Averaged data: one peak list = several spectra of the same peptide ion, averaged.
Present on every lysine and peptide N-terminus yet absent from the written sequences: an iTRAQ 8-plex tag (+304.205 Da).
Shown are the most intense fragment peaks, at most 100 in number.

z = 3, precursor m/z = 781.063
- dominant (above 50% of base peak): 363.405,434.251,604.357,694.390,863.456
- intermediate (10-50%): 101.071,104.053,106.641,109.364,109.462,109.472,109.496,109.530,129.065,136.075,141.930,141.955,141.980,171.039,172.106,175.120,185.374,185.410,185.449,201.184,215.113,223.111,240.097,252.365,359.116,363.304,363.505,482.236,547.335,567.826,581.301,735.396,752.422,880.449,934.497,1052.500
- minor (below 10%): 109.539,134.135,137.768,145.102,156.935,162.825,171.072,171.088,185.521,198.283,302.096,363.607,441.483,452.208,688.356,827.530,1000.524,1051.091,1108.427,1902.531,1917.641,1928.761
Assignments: b3 at 604.357; b1 at 434.251; b5 at 863.456; y6 at 694.390; b4 at 735.396; b6 at 934.497; y4 at 482.236; y8 at 880.449; Q immonium at 101.071; b2 at 547.335; M immonium at 104.053; Y immonium at 136.075; y10 at 1052.500; y1 at 175.120; y5 at 581.301; internal GDAD at 359.116; y2-NH3 at 215.113; internal DAD at 302.096
Proposed sequence: ELGMQAVQQGDADLVSYGR
Reliability: confident, 99%
Elemental formula: C92[13C]7H161N28[15N]O34S
Monoisotopic mass: 2340.1687 Da
Bond coverage: 12 of 18
Source protein: 12-oxophytodienoate reductase 3 (OPR3, Q9FUP0)
Position in protein: 326-344
Protein's organism: Arabidopsis thaliana
Stretches of unproven order: V7-Q9, G10-D11, A12-D13, S16-G18

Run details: Biological source: Arabidopsis thaliana. Fragmentation | HCD.